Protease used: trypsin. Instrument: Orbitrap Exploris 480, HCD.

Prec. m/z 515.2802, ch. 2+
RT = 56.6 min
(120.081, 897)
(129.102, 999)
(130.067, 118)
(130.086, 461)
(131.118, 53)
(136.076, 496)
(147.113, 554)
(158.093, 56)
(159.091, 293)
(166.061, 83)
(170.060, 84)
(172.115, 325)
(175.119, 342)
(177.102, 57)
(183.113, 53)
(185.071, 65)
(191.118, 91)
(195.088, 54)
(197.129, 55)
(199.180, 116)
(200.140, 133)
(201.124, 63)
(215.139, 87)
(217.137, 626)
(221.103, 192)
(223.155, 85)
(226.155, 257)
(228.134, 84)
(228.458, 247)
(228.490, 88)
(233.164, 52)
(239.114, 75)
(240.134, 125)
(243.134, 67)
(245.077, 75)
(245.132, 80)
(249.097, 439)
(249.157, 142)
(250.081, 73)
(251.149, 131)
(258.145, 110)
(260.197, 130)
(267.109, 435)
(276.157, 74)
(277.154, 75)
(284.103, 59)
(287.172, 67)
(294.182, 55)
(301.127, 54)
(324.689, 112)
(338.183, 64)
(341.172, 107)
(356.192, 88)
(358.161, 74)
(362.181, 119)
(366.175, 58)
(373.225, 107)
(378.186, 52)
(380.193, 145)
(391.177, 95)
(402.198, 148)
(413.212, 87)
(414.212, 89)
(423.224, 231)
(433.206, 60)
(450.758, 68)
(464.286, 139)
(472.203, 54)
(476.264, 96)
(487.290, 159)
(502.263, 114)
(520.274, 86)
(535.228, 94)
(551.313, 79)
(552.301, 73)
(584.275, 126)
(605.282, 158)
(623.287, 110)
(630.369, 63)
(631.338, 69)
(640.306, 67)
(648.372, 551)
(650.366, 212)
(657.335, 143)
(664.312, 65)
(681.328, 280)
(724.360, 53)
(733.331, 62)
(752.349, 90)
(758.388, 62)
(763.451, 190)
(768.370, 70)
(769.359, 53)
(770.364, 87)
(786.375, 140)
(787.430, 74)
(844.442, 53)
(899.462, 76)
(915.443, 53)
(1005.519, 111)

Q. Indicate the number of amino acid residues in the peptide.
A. 8 residues in total.

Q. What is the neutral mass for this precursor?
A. 1028.546 Da, obtained as 2 × (m/z − 1.00728).

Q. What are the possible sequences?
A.
- EHLWGFIK - 0.99

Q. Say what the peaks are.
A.
147.113 → y1 +K
260.197 → y2 +I
464.286 → y4 +GF
650.366 → y5 +W
763.451 → y6 +L
450.758 → y7++ +H
267.109 → b2 +EH
380.193 → b3 +L
623.287 → b5 +WG
770.364 → b6 +F
129.102 → y1-H2O
130.086 → y1-NH3
249.097 → b2-H2O
362.181 → b3-H2O
605.282 → b5-H2O
752.349 → b6-H2O
239.114 → a2
391.177 → internal WGF
120.081 → imm F
159.091 → imm W

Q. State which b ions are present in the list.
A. b2, b3, b5 and b6.